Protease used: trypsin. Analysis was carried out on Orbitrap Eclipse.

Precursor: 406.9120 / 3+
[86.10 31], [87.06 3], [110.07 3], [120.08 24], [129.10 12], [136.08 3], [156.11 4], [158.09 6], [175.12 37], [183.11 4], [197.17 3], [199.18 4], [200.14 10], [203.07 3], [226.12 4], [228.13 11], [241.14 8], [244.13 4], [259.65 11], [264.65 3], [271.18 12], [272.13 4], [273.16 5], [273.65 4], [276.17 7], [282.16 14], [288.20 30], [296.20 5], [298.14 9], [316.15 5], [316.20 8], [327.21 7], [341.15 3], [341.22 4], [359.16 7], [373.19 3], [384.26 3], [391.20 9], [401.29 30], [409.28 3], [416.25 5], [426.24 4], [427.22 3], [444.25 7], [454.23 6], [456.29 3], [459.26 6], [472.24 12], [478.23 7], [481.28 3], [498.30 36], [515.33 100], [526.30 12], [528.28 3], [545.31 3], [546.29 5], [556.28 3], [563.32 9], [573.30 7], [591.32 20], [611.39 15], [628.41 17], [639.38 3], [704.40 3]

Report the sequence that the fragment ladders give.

For precursor m/z 406.9120 and charge 3+: neutral mass 1217.714 Da.

y ladder from the C-terminus, baseline water + proton = 19.018:
y1 175.12: +156.10 = R
y2 288.20: +113.08 = L/I
y3 401.29: +113.09 = L/I
y4 515.33: +114.04 = N
y5 628.41: +113.08 = L/I
How far from the last y ion to MH+? 590.31 = an unread stretch

With a proton (1.007) as the starting point, the b ladder from the N-terminus reads:
b2 276.17: +275.16 = a mass that would fit F + K
b3 391.20: +115.03 = D
b4 478.23: +87.03 = S
b5 591.32: +113.09 = L/I
b6 704.40: +113.08 = L/I

Reading, N- to C-terminus: {275.16}DSLLNLLR (unresolved stretches are given as masses). I and L are not distinguished.

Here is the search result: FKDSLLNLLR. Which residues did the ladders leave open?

The gap of 275.16 is FK, calculated 275.163.
The peptide's calculated mass is 1217.713 Da.

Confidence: 0.99
Annotation:
86.10 imm. L/I
87.06 imm. N
120.08 imm. F
158.09 y1-NH3
175.12 y1
200.14 int. LN-CO
203.07 int. DS
228.13 int. LN
244.13 int. KD
271.18 y2-NH3
276.17 b2
288.20 y2
298.14 int. DSL-H2O
316.15 int. DSL
341.22 int. LLN
373.19 b3-H2O
384.26 y3-NH3
391.20 b3
401.29 y3
444.25 int. KDSL
478.23 b4
498.30 y4-NH3
515.33 y4
563.32 a5
573.30 b5-H2O
591.32 b5
611.39 y5-NH3
628.41 y5
704.40 b6